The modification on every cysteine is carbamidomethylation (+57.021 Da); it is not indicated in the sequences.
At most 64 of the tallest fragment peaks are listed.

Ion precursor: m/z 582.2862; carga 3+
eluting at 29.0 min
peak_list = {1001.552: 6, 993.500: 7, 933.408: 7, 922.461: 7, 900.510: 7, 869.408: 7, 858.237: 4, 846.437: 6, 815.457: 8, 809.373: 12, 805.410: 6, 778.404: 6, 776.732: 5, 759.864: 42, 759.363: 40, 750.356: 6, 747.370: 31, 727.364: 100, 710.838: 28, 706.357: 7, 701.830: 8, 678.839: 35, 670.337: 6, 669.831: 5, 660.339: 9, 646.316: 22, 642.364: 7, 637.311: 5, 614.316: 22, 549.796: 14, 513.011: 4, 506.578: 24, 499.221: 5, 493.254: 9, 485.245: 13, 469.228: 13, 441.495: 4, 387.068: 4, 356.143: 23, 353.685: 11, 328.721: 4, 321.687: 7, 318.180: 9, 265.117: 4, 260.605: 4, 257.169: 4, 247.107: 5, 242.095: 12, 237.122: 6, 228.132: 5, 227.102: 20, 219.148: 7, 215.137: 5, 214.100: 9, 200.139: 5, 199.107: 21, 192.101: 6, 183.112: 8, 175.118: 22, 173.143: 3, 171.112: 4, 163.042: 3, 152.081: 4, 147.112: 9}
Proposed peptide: AGVPEELVEDEM(ox)VRR
Reliability: probable, 90%
Modified residues: oxidation on M12
Elemental formula: C72H121N21O27S
Theoretical neutral mass: 1743.8461 Da
Mass error: -5.4 ppm
Intensity explained: 57%
Cleavages seen: 5 of 14
Protein match: ABC transporter related (Fjoh_0285, A5FN91)
Residues: 216-230
Taxon: Flavobacterium johnsoniae
Neutral mass: 1743.837 Da
Order not fixed by the main ion series: A1-V3, E6-D10, E11-R14
Assignments:
175.118,y1
200.139,a3
228.132,b3
321.687,y5-CH4SO(2+)
353.685,y5(2+)
356.143,int. PEE
469.228,int. PEEL
506.578,y12(3+)
614.316,y10-CH4SO(2+)
637.311,y10-H2O(2+)
642.364,y5-CH4SO
646.316,y10(2+)
678.839,y11-CH4SO(2+)
701.830,y11-H2O(2+)
706.357,y5
710.838,y11(2+)
727.364,y12-CH4SO(2+)
750.356,y12-H2O(2+)
759.363,y12(2+)
759.864,y12(2+) isotope
933.408,y7-NH3

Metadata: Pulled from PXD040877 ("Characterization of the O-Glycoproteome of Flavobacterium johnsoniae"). Taxonomy: Flavobacterium johnsoniae UW101. The sample: strain: UW101; material: soluble fraction; extract: SDS-PAGE gel bands, trypsin digest. The protease here was trypsin. Which instrument? Orbitrap Fusion Lumos.